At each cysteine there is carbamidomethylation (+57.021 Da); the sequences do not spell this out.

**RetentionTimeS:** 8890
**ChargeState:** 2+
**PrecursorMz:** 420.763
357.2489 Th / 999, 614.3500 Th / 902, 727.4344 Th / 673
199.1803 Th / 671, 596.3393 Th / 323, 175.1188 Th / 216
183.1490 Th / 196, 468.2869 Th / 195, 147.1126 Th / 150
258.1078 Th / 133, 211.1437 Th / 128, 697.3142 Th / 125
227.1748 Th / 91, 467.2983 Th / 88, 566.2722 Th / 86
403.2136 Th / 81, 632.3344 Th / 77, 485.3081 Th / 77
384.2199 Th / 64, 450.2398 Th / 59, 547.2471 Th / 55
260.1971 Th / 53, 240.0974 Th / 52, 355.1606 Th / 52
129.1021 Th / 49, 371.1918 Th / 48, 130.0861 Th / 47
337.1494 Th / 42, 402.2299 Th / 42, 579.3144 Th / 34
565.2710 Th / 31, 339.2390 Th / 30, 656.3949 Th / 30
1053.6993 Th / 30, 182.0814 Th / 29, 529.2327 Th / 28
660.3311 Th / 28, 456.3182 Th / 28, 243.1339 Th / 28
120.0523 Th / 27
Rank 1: LIEQPIK
Confidence: 0.99
Other possibilities: nothing close
Molecular formula: C39H69N9O11
Calculated mass: 839.5117 Da
Intensity explained: 79%
Protein match: DNA-directed RNA polymerase subunit beta' (rpoC, A0A0V8RY84)
Location: 833-839
Protein's organism: Schaalia odontolytica
Order not shown by the fragments: none
Marked peaks: 147.1126 is y1, 260.1971 is y2, 357.2489 is y3, 485.3081 is y4, 614.3500 is y5, 727.4344 is y6, 227.1748 is b2, 129.1021 is y1-H2O, 130.0861 is y1-NH3, 339.2390 is y3-H2O, 467.2983 is y4-H2O, 596.3393 is y5-H2O, 199.1803 is a2, 183.1490 is internal PI-CO, 211.1437 is internal PI, 240.0974 is internal EQ-H2O, 243.1339 is internal IE, 258.1078 is internal EQ, 337.1494 is internal EQP-H2O, 355.1606 is internal EQP, 371.1918 is internal IEQ

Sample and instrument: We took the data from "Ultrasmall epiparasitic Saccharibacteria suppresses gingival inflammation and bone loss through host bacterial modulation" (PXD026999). Sample: Schaalia odontolytica. Experimental condition: material: cell wall; medium: brain heart infusion (BHI) broth; time: 24 h growth; extract: mutanolysin-released cell wall proteins. Proteolytic enzyme: trypsin. The experiment used Orbitrap Fusion as its mass spectrometer.